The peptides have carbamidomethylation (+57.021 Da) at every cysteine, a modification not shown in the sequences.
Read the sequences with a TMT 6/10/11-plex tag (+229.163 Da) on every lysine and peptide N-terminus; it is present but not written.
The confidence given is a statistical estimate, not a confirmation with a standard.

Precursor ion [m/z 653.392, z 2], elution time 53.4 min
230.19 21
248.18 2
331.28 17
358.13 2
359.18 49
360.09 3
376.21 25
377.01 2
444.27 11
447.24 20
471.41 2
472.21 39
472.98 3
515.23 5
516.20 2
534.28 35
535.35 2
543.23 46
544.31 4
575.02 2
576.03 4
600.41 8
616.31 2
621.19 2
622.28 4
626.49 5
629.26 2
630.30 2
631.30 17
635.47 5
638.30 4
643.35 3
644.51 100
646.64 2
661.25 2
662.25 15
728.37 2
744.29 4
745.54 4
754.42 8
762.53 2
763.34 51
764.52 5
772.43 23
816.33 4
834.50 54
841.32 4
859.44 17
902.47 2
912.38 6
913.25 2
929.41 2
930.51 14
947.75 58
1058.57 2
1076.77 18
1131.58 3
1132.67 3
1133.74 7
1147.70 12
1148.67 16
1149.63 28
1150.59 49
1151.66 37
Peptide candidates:
1) ELATQSAK (secure)
PTMs: only the fixed ones; Chemical formula: C51[13C]8H102N12[15N]2O18; Bonds covered: 7 of 7; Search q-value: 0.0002; Species: Paratrimastix pyriformis; Observed mass: 1304.769 Da
Assignments: {"331.28": "a1", "359.18": "b1", "360.09": "b1 13C", "376.21": "y1", "377.01": "y1 13C", "444.27": "a2", "447.24": "y2", "472.21": "b2", "515.23": "a3", "534.28": "y3", "535.35": "y3 13C", "543.23": "b3", "544.31": "b3 13C", "616.31": "a4", "644.51": "p-H2O++", "662.25": "y4", "745.54": "y5-H2O", "754.42": "b5-H2O", "763.34": "y5", "764.52": "y5 13C", "772.43": "b5", "816.33": "y6-H2O", "834.50": "y6", "841.32": "b6-H2O", "859.44": "b6", "902.47": "a7", "912.38": "b7-H2O", "913.25": "b7-H2O 13C", "930.51": "b7", "947.75": "y7"}

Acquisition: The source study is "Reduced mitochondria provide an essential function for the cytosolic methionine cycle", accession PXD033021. Species of origin: Paratrimastix pyriformis. Experimental condition: material: cells; tmt channels: differential centrifugation subcellular fractions (LOPIT). Protease: trypsin. Acquired on Orbitrap Fusion with CID. MS2 resolution: low (0.5 m/z tolerance).